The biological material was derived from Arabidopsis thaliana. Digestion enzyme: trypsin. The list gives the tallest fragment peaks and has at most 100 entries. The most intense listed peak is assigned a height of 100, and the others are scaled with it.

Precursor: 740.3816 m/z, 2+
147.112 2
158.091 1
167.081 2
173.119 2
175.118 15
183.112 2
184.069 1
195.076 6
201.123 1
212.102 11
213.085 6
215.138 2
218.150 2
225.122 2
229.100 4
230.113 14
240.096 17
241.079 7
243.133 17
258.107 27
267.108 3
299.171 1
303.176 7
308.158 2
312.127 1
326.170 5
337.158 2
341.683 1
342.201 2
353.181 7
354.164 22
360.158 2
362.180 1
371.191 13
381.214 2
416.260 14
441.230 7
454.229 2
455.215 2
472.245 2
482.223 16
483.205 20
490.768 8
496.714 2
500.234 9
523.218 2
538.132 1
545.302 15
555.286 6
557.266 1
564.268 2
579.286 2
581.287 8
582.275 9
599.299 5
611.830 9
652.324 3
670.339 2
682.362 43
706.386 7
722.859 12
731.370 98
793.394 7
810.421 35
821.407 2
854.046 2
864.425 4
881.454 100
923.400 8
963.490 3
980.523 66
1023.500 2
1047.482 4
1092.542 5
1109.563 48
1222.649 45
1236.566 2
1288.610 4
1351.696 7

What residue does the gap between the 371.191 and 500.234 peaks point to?
The step is 129.043; glutamate (E) has residue mass 129.043 and matches it.

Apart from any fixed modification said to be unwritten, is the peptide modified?
No modification to report.

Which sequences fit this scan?
  QELEVAQHELQR | 0.99

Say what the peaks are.
ion	m/z
y1	175.12
y2	303.18
y3	416.26
y4	545.30
y5	682.36
y6	810.42
y7	881.45
y7(2+)	441.23
y8	980.52
y8(2+)	490.77
y9	1109.56
y9(2+)	555.29
y10	1222.65
y10(2+)	611.83
y11	1351.70
b2	258.11
b3	371.19
b4	500.23
b5	599.30
b6	670.34
y1-NH3	158.09
y6-NH3	793.39
y7-NH3	864.43
y8-NH3	963.49
y9-NH3	1092.54
b2-H2O	240.10
b2-NH3	241.08
b3-H2O	353.18
b3-NH3	354.16
b4-H2O	482.22
b4-NH3	483.21
b5-H2O	581.29
b5-NH3	582.28
b6-H2O	652.32
b11-NH3	1288.61
a2	230.11
prec-H2O(2+)	731.37
int(EL-CO)	215.14
int(EL-H2O)	225.12
int(EL)	243.13
int(HE)	267.11
int(VAQ)	299.17
int(AQH)	337.16
int(LEV)	342.20

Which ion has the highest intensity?
m/z 881.454: y7, the last 7 residues (AQHELQR), charge 1+.

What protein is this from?
Protein FLX-like 1 (FLXL1, Q93V84), residues 100 to 111 (not unique: other genes encoding it, 2).